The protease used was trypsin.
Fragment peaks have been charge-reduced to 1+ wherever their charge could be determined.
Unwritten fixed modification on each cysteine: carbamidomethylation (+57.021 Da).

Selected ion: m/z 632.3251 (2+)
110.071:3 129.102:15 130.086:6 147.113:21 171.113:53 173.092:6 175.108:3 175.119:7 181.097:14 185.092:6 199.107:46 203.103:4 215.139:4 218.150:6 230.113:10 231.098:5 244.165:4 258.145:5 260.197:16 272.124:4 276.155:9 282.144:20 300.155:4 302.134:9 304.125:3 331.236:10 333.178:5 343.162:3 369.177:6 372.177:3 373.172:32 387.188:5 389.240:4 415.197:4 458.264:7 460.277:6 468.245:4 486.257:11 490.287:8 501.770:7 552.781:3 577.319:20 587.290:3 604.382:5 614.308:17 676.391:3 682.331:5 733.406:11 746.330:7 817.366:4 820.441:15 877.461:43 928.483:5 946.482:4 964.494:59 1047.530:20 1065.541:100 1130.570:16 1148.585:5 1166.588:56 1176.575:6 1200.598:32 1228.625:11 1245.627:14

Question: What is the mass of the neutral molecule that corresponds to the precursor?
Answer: 1262.636 Da, i.e. (m/z − 1.00728) × 2.

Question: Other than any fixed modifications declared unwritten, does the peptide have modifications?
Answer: No reportable modification.

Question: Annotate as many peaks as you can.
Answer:
ion	m/z
y1 +K	147.113
y2 +E	276.155
y3 +L	389.240
y4 +T	490.287
y9	1065.541
b2 +TP	199.107
y1-H2O	129.102
y1-NH3	130.086
y2-H2O	258.145
y9-H2O	1047.530
b2-H2O	181.097
a2	171.113

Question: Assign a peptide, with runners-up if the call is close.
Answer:
  TPYDPSITLEK, good

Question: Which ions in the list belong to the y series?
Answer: y1, y2, y3, y4 and y9.

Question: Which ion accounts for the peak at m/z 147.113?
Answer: m/z 147.113 is labelled y1, which refers to the last residue (K), charge 1+.

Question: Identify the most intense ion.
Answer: The peak at m/z 1065.541 comes from y9, that is, the last 9 residues (YDPSITLEK), charge 1+.

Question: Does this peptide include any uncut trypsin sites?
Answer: Count: 0.